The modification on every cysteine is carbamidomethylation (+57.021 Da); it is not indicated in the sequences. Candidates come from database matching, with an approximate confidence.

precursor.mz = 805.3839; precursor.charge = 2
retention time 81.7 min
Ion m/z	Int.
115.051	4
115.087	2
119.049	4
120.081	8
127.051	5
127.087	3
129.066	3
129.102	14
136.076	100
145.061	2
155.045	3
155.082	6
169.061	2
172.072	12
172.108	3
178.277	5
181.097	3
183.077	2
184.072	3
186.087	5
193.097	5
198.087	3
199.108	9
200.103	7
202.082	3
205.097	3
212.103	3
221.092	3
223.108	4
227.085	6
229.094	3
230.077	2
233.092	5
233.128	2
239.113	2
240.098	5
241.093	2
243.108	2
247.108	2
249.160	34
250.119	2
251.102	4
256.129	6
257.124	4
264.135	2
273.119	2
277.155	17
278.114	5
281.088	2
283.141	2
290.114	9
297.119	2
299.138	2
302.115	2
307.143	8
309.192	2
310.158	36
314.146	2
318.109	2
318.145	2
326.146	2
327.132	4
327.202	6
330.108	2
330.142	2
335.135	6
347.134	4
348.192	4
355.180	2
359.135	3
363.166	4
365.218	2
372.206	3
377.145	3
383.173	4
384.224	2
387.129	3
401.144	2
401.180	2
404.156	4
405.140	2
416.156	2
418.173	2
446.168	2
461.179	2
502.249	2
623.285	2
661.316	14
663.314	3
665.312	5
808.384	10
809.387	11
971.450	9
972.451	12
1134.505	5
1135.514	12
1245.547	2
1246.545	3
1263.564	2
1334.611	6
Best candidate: YLAQYYFK(bio)CK [0.90]
Precursor error: +3.9 ppm; Explained intensity: 43%; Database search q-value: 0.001; Source protein: Cell division cycle protein 23 homolog (Cdc23, Q8BGZ4); Residues: 515-524
Explained peaks: {"y2": 307.143, "y3": 661.316, "y4": 808.384, "y5": 971.450, "y6": 1134.505, "b2": 277.155, "b3": 348.192, "y1-H2O": 129.102, "y2-NH3": 290.114, "y7-NH3": 1245.547, "a2": 249.160, "int. AQY": 363.166, "int. YFK(bio)": 665.312, "immonium F": 120.081, "immonium Y": 136.076, "y7-NH3 13C": 1246.545}

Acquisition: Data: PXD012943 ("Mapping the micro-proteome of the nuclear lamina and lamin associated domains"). This one is from Mus musculus. Protein digestion was performed with trypsin. Spectra from LTQ Orbitrap, fragmentation method HCD.